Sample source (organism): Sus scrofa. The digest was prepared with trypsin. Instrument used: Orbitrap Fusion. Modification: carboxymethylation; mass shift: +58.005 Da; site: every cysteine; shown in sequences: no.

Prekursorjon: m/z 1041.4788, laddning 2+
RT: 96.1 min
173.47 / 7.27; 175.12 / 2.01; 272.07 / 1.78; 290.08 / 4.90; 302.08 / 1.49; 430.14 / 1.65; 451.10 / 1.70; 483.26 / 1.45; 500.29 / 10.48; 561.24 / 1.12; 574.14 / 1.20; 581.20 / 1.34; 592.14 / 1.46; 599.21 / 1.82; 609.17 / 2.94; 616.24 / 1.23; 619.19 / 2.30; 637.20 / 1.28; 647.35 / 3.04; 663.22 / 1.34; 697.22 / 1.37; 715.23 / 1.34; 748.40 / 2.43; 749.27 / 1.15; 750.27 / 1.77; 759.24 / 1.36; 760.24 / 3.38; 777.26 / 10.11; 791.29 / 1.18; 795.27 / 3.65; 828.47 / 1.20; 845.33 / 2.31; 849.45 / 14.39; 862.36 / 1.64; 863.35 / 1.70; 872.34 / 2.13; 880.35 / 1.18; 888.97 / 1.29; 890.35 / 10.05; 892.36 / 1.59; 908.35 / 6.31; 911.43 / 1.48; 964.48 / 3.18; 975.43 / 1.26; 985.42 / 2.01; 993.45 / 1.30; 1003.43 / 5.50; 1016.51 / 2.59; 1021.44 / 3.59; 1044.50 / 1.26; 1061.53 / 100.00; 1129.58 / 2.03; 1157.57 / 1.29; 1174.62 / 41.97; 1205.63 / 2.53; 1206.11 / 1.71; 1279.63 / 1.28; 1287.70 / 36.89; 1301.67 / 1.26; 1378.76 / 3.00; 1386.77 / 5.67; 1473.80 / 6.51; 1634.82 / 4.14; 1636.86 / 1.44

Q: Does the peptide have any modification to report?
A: None.

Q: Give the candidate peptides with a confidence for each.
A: GTCQCSVILPDTTFPVER
Assignment confidence: firm
Close rivals: none

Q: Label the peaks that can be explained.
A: 1061.53: y9 | 1174.62: y10 | 1287.70: y11 | 849.45: y7 | 500.29: y4 | 777.26: b7-H2O | 890.35: b8-H2O | 1473.80: y13 | 908.35: b8 | 1386.77: y12 | 1003.43: b9-H2O | 290.08: int. CQ | 1634.82: y14 | 795.27: b7 | 1021.44: b9 | 964.48: y8 | 647.35: y5 | 609.17: b5 | 748.40: y6 | 175.12: y1 | 451.10: int. CQC | 430.14: b4-H2O | 302.08: b3-H2O | 592.14: b5-NH3 | 483.26: y4-NH3 | 1044.50: y9-NH3